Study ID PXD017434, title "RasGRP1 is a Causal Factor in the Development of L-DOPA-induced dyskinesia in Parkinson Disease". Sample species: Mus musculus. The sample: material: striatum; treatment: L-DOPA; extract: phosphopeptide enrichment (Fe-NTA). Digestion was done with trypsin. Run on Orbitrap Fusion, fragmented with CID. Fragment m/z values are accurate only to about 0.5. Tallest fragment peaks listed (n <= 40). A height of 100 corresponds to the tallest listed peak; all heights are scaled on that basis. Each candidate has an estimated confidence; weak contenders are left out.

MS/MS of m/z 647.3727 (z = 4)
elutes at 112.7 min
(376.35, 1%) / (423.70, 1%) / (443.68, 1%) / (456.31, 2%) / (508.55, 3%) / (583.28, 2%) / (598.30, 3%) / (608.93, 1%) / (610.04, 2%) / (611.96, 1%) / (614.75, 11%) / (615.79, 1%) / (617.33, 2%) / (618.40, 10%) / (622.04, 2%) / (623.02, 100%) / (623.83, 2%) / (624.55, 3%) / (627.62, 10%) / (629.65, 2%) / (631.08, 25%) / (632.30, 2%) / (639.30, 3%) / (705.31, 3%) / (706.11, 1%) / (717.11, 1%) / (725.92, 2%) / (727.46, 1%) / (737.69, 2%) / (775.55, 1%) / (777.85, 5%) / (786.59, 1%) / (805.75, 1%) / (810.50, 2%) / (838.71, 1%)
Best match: (tmt)-K(tmt)AVEEPLNAFK(tmt)ES(ph)K(tmt), probability 0.99
Modifications: a TMT 6/10/11-plex tag on the N-terminus, a TMT 6/10/11-plex tag on K1, a TMT 6/10/11-plex tag on K11, phosphorylation on S13 and a TMT 6/10/11-plex tag on K14; Elemental formula: C103[13C]16H197N22[15N]4O34P; Precursor mass error: -0.9 ppm; Share of listed intensity explained: 50%; Cleavages seen: 2 of 13; Species: Mus musculus; Precursor neutral mass: 2585.462 Da
Peaks accounted for: 508.55 is b5 2+ | 623.02 is prec-H3PO4 4+ | 624.55 is y6 2+